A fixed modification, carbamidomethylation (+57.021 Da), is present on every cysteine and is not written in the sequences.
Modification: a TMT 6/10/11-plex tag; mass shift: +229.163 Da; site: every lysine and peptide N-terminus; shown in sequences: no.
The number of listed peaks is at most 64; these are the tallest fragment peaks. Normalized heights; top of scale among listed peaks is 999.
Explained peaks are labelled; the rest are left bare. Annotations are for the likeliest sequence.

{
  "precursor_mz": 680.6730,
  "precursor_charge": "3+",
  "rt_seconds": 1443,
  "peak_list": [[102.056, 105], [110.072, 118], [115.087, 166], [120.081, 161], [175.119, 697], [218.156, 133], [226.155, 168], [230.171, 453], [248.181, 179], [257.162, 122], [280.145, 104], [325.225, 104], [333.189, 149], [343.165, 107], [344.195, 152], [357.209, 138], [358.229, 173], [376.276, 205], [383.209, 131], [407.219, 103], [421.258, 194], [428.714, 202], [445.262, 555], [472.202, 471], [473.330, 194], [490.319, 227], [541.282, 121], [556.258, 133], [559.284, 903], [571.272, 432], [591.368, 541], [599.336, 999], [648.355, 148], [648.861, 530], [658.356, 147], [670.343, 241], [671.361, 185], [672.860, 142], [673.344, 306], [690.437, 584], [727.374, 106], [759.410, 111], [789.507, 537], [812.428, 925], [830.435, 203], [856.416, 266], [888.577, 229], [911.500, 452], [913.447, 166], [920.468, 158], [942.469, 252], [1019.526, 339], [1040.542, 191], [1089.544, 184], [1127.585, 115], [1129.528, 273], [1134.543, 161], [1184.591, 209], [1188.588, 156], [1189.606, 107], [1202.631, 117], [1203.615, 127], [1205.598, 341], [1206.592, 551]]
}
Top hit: none found
Observed mass: 2038.997 Da

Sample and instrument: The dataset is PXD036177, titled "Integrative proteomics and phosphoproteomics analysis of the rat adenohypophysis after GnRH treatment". Sample: Rattus norvegicus. Sample conditions: material: adenohypophysis; multiplexed conditions: negative control and GnRH (gonadorelin) treated. The proteins underwent trypsin digestion. Spectra from Q Exactive HF, fragmentation method HCD.